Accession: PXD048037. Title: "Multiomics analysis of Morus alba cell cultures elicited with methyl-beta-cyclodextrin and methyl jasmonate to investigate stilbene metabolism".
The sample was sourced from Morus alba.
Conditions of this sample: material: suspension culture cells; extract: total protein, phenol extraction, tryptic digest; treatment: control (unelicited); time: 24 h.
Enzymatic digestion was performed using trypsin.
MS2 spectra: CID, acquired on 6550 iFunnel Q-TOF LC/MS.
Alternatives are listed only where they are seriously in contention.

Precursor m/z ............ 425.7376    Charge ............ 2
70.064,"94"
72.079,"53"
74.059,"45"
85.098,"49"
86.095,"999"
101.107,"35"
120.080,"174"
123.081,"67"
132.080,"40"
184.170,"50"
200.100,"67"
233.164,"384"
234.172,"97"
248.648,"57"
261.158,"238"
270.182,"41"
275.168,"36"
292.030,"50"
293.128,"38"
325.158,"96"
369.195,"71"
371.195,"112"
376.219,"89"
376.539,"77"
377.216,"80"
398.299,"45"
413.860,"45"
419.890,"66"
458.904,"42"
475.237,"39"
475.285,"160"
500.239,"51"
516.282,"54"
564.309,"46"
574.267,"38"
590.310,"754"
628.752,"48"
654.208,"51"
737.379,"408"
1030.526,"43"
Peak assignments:
- y_3 +AGK, 275.168
- y_4 +T, 376.219
- y_5 +V, 475.285
- y_6 +D, 590.310
- y_7 +F, 737.379
- y_7(2+), 369.195
- b_2 +IF, 261.158
- a_2, 233.164
- V immonium, 72.079
- T immonium, 74.059
- L/I immonium, 86.095
- K immonium, 101.107
- F immonium, 120.080
Candidates, best first: {"IFDVTAGK": 0.99}
Modifications: none
Molecular formula: C39H63N9O12
Calculated mass: 849.4596 Da
Precursor mass error: +1.2 ppm
Backbone bonds with an ion: 5 of 7
Observed mass: 849.461 Da
Residues the ladder does not order: A6-K8